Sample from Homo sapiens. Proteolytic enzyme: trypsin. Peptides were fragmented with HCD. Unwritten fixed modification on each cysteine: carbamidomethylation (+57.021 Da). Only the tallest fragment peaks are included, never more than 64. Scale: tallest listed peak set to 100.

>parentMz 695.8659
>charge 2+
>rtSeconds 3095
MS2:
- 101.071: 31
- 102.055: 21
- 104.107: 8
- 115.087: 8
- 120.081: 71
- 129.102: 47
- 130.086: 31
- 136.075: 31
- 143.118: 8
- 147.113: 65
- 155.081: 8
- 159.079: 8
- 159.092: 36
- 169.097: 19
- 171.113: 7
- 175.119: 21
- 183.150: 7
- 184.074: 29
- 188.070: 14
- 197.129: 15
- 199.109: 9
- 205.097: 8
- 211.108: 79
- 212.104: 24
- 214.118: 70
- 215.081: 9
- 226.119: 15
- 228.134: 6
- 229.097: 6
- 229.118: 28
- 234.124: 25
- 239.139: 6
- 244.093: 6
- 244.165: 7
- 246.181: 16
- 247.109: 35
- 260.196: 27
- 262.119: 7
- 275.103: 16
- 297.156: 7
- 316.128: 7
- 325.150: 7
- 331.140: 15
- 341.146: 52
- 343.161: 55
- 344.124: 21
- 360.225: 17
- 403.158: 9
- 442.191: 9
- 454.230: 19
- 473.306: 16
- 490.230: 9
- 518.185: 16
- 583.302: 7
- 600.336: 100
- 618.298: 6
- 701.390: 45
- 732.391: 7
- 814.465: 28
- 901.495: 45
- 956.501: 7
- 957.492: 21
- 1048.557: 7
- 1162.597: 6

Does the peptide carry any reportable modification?
Yes, record acetylation on the N-terminus.

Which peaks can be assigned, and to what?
{"147.113": "y1", "260.196": "y2", "600.336": "y5", "701.390": "y6", "814.465": "y7", "901.495": "y8", "1048.557": "y9", "1162.597": "y10", "229.118": "b2", "343.161": "b3", "490.230": "b4", "129.102": "y1-H2O", "130.086": "y1-NH3", "583.302": "y5-NH3", "211.108": "b2-H2O", "325.150": "b3-H2O", "102.055": "a1", "171.113": "internal TP-CO", "199.109": "internal TP", "212.104": "internal PN", "214.118": "internal VN", "234.124": "internal NF-CO", "244.093": "internal NE", "262.119": "internal NF", "341.146": "internal PNE", "442.191": "internal TPNE", "454.230": "internal PNEI", "120.081": "immonium F"}

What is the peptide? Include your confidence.
1. (ac)-SVNFSLTPNEIK 99%

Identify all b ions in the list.
b2, b3 and b4.

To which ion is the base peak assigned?
That peak, m/z 600.336, is y5: the last 5 residues (PNEIK), charge 1+.

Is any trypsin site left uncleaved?
None were missed.

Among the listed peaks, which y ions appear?
y1, y2, y5, y6, y7, y8, y9 and y10.